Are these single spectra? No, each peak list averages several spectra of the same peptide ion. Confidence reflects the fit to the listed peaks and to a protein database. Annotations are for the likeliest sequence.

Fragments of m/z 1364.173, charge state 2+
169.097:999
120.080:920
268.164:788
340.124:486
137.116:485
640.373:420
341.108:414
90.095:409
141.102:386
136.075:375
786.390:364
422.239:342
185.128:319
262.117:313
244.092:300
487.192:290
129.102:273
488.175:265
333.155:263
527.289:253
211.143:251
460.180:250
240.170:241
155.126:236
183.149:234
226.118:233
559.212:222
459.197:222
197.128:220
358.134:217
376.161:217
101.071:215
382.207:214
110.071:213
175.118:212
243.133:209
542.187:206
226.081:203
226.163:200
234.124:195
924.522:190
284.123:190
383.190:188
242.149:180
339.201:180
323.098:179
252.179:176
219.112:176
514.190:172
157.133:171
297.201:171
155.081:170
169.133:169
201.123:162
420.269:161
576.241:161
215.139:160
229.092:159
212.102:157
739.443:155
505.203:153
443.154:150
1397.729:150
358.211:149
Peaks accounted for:
imm(F)	120.080
y1-H2O	137.116
y1	155.126
b2-H2O	226.081
y2	226.163
b2	244.092
internal PAV	268.164
y3	297.201
internal NFA	333.155
b3-H2O	340.124
b3-NH3	341.108
b3	358.134
internal NNF	376.161
internal PAVN	382.207
b4-H2O	487.192
b4-NH3	488.175
b4	505.203
y5	527.289
b5-NH3	559.212
b5	576.241
y6	640.373
y7	739.443
y9	924.522
y14	1397.729
Possible sequences:
  ENNFALPAVNC(cm)VGTDSINAVLETAAK(+8): firm
PTMs: carboxymethylation on C11 and a heavy SILAC label on K26
Molecular formula: C110[13C]6H187N29[15N]2O42S
Theoretical neutral mass: 2726.3313 Da
Matched intensity: 43%
From protein: Fructose-bisphosphate aldolase class 2 (fbaA, P0AB71)
Residues whose order the peaks leave open: E1-N2, L6-V12, G13-I17, N18-A19, E22-T23

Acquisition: The sample material stems from Escherichia coli. Acquired with HCD fragmentation.